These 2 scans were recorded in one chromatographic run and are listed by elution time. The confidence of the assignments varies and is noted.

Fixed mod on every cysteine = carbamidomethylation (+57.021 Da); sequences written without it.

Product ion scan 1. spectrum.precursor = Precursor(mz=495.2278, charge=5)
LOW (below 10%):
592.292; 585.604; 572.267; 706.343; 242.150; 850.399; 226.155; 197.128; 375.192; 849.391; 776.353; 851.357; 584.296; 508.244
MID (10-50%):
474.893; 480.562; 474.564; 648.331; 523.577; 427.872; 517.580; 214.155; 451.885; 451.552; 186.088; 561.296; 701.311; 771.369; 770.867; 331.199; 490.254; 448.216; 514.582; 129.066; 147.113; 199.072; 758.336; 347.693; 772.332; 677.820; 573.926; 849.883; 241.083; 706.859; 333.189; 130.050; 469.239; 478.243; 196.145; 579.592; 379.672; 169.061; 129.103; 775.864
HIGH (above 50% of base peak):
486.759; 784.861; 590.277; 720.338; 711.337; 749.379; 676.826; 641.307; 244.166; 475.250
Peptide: TRWLHSGRGDDASEEGQN(+0.98)GSSPK
Reliability: fairly confident
Runners-up: nothing close
Assigned peaks: 129.103 [y1-H2O]; 147.113 [y1]; 186.088 [internal-GQ]; 226.155 [y2-H2O]; 244.166 [y2]; 331.199 [y3]; 347.693 [b5^2]; 379.672 [y8-NH3^2]; 427.872 [b11^3]; 451.552 [b12^3]; 451.885 [b12^3 isotope]; 475.250 [y5]; 480.562 [b13^3]; 523.577 [b14^3]; 572.267 [y6-H2O]; 585.604 [b16^3]; 590.277 [y6]; 641.307 [b11^2]; 676.826 [b12^2]; 701.311 [y7-NH3]; 711.337 [b13-H2O^2]; 720.338 [b13^2]; 758.336 [y8-NH3]; 775.864 [b14-H2O^2]; 776.353 [b14-NH3^2]; 784.861 [b14^2]; 849.391 [b15^2]

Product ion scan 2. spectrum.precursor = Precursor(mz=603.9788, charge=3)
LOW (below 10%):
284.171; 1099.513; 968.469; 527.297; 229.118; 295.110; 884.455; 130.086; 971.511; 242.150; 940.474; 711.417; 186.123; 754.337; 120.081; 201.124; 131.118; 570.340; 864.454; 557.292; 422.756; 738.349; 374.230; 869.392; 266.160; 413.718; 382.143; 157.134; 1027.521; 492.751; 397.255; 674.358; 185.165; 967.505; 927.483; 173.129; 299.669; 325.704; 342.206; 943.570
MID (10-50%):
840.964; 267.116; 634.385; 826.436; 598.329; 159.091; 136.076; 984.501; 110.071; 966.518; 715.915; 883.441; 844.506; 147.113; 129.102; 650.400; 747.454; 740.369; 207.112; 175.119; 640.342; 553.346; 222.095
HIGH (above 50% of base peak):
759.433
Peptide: Q(+0.98)RLQALDTGWNELHK
Reliability: tentative
Runners-up: QRLQ(+0.98)ALDTGWNELHK (doubtful)
The fragments leave the site open.
Assigned peaks for the first candidate: 110.071 [imm. H]; 129.102 [y1-H2O]; 130.086 [y1-NH3]; 147.113 [y1]; 159.091 [imm. W]; 266.160 [y2-H2O]; 284.171 [y2]; 299.669 [b5^2]; 397.255 [y3]; 413.718 [b7^2]; 492.751 [b9^2]; 527.297 [b4]; 598.329 [b5]; 640.342 [y5]; 711.417 [b6]; 826.436 [b7]; 883.441 [y7]; 927.483 [b8]; 966.518 [b9-H2O]; 984.501 [b9]; 1099.513 [y9]

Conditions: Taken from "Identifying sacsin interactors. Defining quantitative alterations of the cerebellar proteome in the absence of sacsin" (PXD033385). Organisms in this study: Homo sapiens and Mus musculus. Conditions of this sample: strain: C57BL/6; material: cerebellum; genotype: wild type; extract: whole tissue lysate (8 M urea); method: Orbitrap Exploris 480. The protease here was trypsin. Fragmentation method: HCD.